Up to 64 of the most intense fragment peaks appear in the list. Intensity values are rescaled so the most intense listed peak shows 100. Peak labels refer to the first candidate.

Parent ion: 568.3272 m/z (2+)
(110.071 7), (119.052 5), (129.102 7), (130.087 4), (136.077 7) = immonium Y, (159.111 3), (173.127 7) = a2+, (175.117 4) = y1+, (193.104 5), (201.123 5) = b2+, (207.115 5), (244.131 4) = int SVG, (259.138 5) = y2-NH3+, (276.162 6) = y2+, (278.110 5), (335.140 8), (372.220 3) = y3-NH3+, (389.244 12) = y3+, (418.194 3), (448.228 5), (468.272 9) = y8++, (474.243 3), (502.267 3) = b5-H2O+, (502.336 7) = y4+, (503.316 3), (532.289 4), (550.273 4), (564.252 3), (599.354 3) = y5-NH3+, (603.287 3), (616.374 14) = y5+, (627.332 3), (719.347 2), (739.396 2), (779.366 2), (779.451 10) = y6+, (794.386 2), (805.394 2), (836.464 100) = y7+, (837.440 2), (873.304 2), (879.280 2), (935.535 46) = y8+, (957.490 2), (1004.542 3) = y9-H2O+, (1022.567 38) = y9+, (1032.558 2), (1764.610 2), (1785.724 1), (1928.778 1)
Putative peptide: LSVGYNILTR
P(correct): 0.99
Precursor mass error: +0.1 ppm | Backbone bonds with an ion: 9 of 9 | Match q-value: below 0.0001

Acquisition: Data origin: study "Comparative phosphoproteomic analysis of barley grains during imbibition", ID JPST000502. Sample conditions: organism: Hordeum vulgare; strain: Golden Promise; material: embryo; extract: phosphopeptide enrichment (HAMMOC, titania). The digesting enzyme was trypsin. What were the spectra measured on? TripleTOF 5600.